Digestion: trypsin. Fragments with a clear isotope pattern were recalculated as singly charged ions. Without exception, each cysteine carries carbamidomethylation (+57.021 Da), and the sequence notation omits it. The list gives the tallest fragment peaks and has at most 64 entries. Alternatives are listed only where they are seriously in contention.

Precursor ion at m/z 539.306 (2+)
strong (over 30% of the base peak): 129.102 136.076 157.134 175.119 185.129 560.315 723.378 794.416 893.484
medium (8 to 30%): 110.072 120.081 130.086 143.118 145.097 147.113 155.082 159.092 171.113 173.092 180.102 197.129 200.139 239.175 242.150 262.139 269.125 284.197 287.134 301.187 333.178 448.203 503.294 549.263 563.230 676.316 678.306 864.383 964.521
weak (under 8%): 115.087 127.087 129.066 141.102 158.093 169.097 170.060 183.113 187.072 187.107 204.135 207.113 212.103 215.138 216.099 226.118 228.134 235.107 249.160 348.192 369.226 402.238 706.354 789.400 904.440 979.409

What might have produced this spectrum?
  IAVAYGGTAVR (0.99)

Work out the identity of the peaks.
185.129 b2, 794.416 y8, 723.378 y7, 560.315 y6, 157.134 a2, 893.484 y9, 136.076 Imm-Y, 175.119 y1, 284.197 b3, 964.521 y10, 171.113 int. AV, 143.118 int. AV-CO, 145.097 int. TA-CO, 287.134 int. GGTA, 173.092 int. TA, 503.294 y5, 242.150 int. AVA, 155.082 int. TA-H2O, 158.093 y1-NH3, 216.099 int. GGT, 207.113 int. AY-CO, 235.107 int. AY, 706.354 y7-NH3

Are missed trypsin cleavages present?
No.